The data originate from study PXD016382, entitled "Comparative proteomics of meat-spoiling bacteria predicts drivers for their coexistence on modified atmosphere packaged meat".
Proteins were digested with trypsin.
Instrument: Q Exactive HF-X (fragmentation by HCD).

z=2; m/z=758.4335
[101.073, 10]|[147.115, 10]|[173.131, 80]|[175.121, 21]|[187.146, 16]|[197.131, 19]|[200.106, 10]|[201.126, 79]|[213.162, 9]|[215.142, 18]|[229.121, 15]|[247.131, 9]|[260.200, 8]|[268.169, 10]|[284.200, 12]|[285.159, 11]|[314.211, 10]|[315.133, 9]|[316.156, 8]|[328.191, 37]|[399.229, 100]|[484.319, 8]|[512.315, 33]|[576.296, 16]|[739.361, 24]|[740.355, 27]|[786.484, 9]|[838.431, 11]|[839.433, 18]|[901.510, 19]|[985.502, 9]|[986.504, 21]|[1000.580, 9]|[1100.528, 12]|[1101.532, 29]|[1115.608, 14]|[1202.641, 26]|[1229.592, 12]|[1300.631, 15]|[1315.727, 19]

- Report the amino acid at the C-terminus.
  Lysine, symbol K.

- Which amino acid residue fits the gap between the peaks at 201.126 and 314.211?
  Measured gap 113.085 versus residue mass 113.084: a match to leucine or isoleucine (L/I).

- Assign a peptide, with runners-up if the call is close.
  TVLSDVDNGELLLK
Match confidence: 90%

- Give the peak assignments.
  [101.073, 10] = ?|[147.115, 10] = y1|[173.131, 80] = a2|[175.121, 21] = ?|[187.146, 16] = ?|[197.131, 19] = ?|[200.106, 10] = ?|[201.126, 79] = b2|[213.162, 9] = ?|[215.142, 18] = ?|[229.121, 15] = ?|[247.131, 9] = ?|[260.200, 8] = y2|[268.169, 10] = ?|[284.200, 12] = ?|[285.159, 11] = ?|[314.211, 10] = b3|[315.133, 9] = ?|[316.156, 8] = int LSD|[328.191, 37] = ?|[399.229, 100] = ?|[484.319, 8] = ?|[512.315, 33] = ?|[576.296, 16] = ?|[739.361, 24] = ?|[740.355, 27] = ?|[786.484, 9] = y7|[838.431, 11] = ?|[839.433, 18] = ?|[901.510, 19] = y8|[985.502, 9] = ?|[986.504, 21] = ?|[1000.580, 9] = y9|[1100.528, 12] = ?|[1101.532, 29] = ?|[1115.608, 14] = y10|[1202.641, 26] = y11|[1229.592, 12] = ?|[1300.631, 15] = ?|[1315.727, 19] = y12
Probable second peptide in the scan: LTAQDFVYSWQR (2+, m/z 757.38): 175.121 y1, 215.142 b2, 576.296 y4, 739.361 y5, 838.431 y6, 985.502 y7, 1100.528 y8